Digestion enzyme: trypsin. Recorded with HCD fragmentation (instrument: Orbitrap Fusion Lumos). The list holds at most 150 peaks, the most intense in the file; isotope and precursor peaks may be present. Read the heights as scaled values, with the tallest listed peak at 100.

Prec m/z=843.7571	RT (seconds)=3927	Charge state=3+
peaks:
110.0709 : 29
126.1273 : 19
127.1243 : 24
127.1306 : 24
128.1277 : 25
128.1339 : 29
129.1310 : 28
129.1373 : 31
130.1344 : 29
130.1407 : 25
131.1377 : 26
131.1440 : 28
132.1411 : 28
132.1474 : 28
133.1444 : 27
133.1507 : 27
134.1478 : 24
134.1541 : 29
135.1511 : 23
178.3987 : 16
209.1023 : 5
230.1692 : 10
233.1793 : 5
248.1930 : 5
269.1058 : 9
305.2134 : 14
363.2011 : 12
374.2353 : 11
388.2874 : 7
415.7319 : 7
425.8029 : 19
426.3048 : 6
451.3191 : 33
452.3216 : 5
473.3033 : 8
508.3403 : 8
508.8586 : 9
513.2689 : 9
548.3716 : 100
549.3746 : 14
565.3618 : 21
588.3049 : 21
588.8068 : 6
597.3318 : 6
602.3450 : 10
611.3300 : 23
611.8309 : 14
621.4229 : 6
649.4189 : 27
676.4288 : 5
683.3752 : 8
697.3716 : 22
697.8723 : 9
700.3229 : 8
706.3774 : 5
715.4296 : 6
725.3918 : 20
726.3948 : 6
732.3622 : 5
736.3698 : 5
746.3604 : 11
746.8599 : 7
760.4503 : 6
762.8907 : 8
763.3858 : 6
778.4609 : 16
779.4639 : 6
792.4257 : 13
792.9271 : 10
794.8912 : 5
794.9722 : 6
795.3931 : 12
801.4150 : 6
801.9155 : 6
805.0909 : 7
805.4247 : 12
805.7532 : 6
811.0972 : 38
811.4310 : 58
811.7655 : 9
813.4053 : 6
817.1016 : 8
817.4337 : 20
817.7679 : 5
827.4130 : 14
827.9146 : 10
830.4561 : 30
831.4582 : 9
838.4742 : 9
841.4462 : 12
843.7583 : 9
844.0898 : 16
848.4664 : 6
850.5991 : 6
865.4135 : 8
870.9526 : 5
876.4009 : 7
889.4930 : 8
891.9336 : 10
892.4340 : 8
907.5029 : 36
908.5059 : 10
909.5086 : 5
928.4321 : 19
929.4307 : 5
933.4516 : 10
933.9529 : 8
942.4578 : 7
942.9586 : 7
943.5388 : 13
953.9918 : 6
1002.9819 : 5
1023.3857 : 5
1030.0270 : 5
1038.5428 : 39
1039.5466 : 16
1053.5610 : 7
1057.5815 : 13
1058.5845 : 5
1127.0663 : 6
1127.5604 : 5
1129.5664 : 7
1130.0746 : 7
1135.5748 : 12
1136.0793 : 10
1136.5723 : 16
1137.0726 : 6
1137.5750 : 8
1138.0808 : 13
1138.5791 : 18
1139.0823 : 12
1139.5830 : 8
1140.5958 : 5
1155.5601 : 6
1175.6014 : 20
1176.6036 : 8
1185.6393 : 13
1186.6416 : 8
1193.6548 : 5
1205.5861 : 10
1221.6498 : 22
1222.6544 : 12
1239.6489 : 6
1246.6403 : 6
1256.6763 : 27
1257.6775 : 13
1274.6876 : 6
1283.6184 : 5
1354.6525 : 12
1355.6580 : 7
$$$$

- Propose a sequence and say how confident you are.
  (+304.21)-S(+79.97)VELDLNQAHMEETPK(+304.21), probability 99%

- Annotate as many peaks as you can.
  y2 = 548.37 | parent-H3PO4 3+ 13C = 811.43 | y6 = 1038.54 | parent-H3PO4 3+ = 811.10 | y5 = 907.50 | y1 = 451.32 | reporter ion = 129.14 | b5-H3PO4 = 830.46 | reporter ion = 130.13 | immonium H = 110.07 | reporter ion = 134.15 | reporter ion = 128.13 | reporter ion = 129.13 | reporter ion = 132.15 | reporter ion = 131.14 | reporter ion = 132.14 | b9-H3PO4 = 1256.68 | reporter ion = 133.15 | reporter ion = 133.14 | y3 = 649.42 | reporter ion = 131.14 | reporter ion = 130.14 | reporter ion = 128.13 | reporter ion = 134.15 | reporter ion = 127.12 | reporter ion = 127.13 | reporter ion = 135.15 | b10-H3PO4 2+ = 697.37 | y7 2+ = 588.30 | y7 = 1175.60 | reporter ion = 126.13 | b5 = 928.43 | y6 13C = 1039.55 | y4 = 778.46 | parent 3+ 13C = 844.09 | whole tag = 305.21 | y2 13C = 549.37 | b12-H3PO4 2+ = 827.41 | b9-H3PO4 13C = 1257.68 | b6-H3PO4 = 943.54 | b8-H3PO4 = 1185.64 | b7-H3PO4 = 1057.58 | b4-H2O = 795.39 | b9 = 1354.65 | b10 2+ = 746.36 | y5 13C = 908.51 | b13-H3PO4 2+ = 891.93 | b3-H3PO4 = 602.35 | b12-H3PO4 2+ 13C = 827.91 | parent 3+ = 843.76 | parent-H3PO4 3+ 13C2 = 811.77 | b5-H3PO4 13C = 831.46 | b10-H3PO4 2+ 13C = 697.87 | HM internal = 269.11 | y5-H2O = 889.49 | y7 13C = 1176.60 | b11-H3PO4 2+ = 762.89 | b8-H3PO4 13C = 1186.64 | b13-H3PO4 2+ 13C = 892.43 | b3 = 700.32 | b2-H3PO4 = 473.30 | b14-H3PO4 2+ = 942.46 | b10 2+ 13C = 746.86 | b14-H3PO4 2+ 13C = 942.96 | b9 13C = 1355.66 | b12 2+ = 876.40 | y11 2+ = 801.42 | b4-H3PO4 = 715.43 | b4 = 813.41 | y11 2+ 13C = 801.92 | b7 = 1155.56 | y8 = 1246.64 | y4-H2O = 760.45 | b11-H3PO4 2+ 13C = 763.39 | y4 13C = 779.46 | y7 2+ 13C = 588.81 | b5 13C = 929.43 | b7-H3PO4 13C = 1058.58 | a7 = 1127.56 | y5 13C2 = 909.51 | b8 = 1283.62 | y1 13C = 452.32 | AH internal = 209.10

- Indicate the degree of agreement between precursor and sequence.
  Calc. m/z 843.7566, error +0.6 ppm.